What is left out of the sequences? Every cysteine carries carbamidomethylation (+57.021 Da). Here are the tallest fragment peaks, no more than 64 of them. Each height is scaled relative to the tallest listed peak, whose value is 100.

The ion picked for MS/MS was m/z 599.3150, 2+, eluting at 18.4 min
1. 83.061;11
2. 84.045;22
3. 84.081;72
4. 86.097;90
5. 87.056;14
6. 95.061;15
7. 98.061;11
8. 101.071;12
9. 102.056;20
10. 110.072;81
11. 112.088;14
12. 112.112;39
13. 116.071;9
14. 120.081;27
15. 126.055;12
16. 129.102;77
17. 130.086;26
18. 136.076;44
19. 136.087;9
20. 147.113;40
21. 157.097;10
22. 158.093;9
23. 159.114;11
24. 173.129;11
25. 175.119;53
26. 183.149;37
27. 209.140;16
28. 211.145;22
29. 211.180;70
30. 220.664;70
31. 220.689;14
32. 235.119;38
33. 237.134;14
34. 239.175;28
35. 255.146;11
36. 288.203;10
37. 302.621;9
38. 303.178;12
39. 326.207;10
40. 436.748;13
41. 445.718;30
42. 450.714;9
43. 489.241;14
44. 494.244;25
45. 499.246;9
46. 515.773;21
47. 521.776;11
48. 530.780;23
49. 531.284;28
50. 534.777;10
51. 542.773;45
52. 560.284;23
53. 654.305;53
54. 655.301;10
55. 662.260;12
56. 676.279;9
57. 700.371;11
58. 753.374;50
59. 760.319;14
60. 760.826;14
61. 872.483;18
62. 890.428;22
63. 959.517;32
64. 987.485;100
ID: LPPHVFTCAR (near certain, 99%)
Mods: only the fixed ones | Share of listed intensity explained: 39% | Bonds covered: 6 of 9 | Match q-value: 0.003 | Protein's organism: Plasmodium falciparum | Stretches of unproven order: F6-A9
Fragment ions:
1. 83.061;11 <?>
2. 84.045;22 <?>
3. 84.081;72 <?>
4. 86.097;90 <immonium L/I>
5. 87.056;14 <?>
6. 95.061;15 <?>
7. 98.061;11 <?>
8. 101.071;12 <?>
9. 102.056;20 <?>
10. 110.072;81 <immonium H>
11. 112.088;14 <immonium R-NH3>
12. 112.112;39 <?>
13. 116.071;9 <?>
14. 120.081;27 <immonium F>
15. 126.055;12 <?>
16. 129.102;77 <?>
17. 130.086;26 <?>
18. 136.076;44 <?>
19. 136.087;9 <?>
20. 147.113;40 <?>
21. 157.097;10 <?>
22. 158.093;9 <y_1-NH3>
23. 159.114;11 <?>
24. 173.129;11 <?>
25. 175.119;53 <y_1>
26. 183.149;37 <a_2>
27. 209.140;16 <?>
28. 211.145;22 <b_2>
29. 211.180;70 <?>
30. 220.664;70 <?>
31. 220.689;14 <?>
32. 235.119;38 <?>
33. 237.134;14 <?>
34. 239.175;28 <?>
35. 255.146;11 <?>
36. 288.203;10 <?>
37. 302.621;9 <?>
38. 303.178;12 <?>
39. 326.207;10 <?>
40. 436.748;13 <?>
41. 445.718;30 <y_7^2+>
42. 450.714;9 <?>
43. 489.241;14 <?>
44. 494.244;25 <y_8^2+>
45. 499.246;9 <?>
46. 515.773;21 <?>
47. 521.776;11 <?>
48. 530.780;23 <?>
49. 531.284;28 <?>
50. 534.777;10 <?>
51. 542.773;45 <y_9^2+>
52. 560.284;23 <?>
53. 654.305;53 <y_5>
54. 655.301;10 <?>
55. 662.260;12 <?>
56. 676.279;9 <?>
57. 700.371;11 <?>
58. 753.374;50 <y_6>
59. 760.319;14 <?>
60. 760.826;14 <?>
61. 872.483;18 <?>
62. 890.428;22 <y_7>
63. 959.517;32 <?>
64. 987.485;100 <y_8>

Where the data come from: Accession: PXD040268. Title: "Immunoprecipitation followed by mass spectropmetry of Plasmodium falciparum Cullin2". The origin of the sample is Plasmodium falciparum 3D7. The study identifies interaction partners of Plasmodium falciparum Cullin-2 by anti-HA immunoprecipitation and mass spectrometry. Parasites expressing HA-tagged Cullin-2 (cDDHA knock-in, kept on trimethoprim) were compared with wild-type parasite control immunoprecipitates in three experiments. Sample details: material: asexual blood-stage parasites (saponin-isolated); genotype: PfCullin-2-cDDHA knock-in (HA-tagged); treatment: bait PfCullin-2-HA; extract: anti-HA immunoprecipitate. The peptides result from digestion with trypsin. Mass spectrometer Q Exactive HF, fragmentation HCD.